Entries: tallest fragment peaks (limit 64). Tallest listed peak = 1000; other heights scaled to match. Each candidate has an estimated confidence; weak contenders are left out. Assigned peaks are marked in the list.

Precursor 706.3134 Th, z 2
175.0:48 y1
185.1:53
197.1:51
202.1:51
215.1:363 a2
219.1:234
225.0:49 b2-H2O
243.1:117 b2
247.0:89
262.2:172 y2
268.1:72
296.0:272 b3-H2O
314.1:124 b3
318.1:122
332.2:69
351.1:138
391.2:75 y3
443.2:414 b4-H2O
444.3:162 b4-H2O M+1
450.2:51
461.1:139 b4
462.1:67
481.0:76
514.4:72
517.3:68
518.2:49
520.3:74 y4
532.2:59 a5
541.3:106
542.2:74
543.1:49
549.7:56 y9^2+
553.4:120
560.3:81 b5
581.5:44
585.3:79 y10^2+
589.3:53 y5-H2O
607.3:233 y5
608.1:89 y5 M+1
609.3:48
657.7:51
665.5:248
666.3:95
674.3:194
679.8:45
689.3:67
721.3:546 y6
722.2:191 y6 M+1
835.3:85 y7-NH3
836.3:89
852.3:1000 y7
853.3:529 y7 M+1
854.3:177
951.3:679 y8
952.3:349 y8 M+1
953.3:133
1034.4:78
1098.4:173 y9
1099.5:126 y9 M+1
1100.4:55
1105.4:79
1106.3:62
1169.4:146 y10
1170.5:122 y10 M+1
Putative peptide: ELAM(ox)VMNSEESR (confidence 99%)
Calculated mass: 1410.6119 Da
Backbone bonds with an ion: 10 of 11
Source protein: DNA-directed RNA polymerase subunit alpha (rpoA, D6GQ45)
Location: 82-93

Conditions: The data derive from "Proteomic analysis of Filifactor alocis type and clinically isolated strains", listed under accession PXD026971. The sample derives from Filifactor alocis. Experimental condition: material: cells; medium: fastidious anaerobe agar; time: 3 days; extract: tryptic digest (PreOmics iST). Digestion was done with trypsin. The measurements used Orbitrap Fusion as the mass spectrometer and HCD for fragmentation. Low-resolution MS/MS; allow 0.5 m/z on fragment masses.